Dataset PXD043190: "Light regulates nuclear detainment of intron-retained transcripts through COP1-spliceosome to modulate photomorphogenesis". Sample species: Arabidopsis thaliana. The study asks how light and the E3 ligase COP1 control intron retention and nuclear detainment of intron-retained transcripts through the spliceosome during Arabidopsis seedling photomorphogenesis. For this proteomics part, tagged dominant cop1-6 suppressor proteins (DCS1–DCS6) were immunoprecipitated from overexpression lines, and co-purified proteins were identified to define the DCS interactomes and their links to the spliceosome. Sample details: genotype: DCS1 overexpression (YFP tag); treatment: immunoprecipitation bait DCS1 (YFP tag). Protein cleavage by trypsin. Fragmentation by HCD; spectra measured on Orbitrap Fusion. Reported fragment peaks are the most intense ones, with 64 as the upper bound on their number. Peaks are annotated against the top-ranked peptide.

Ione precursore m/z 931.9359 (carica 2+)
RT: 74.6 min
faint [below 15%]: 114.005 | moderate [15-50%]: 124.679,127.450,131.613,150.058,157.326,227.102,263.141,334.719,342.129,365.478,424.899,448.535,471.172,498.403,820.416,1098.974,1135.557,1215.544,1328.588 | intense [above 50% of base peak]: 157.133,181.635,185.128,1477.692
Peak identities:
* 150.058 = y1
* 263.141 = y2
* 820.416 = y7
* 1135.557 = y10
* 185.128 = b2
* 157.133 = a2
* 342.129 = internal DPE
* 471.172 = internal PEDE
What it could be:
#1 IASDPEDESVKETAQLM	probable, 90%
Modifications: none
Calculated mass: 1861.8615 Da
Mass error: -2.3 ppm
Cleavages seen: 5 of 16
Neutral mass: 1861.857 Da
Termini: one end was not made by the enzyme
Stretches of unproven order: I1-A2, S3-D7, E8-V10, K11-Q15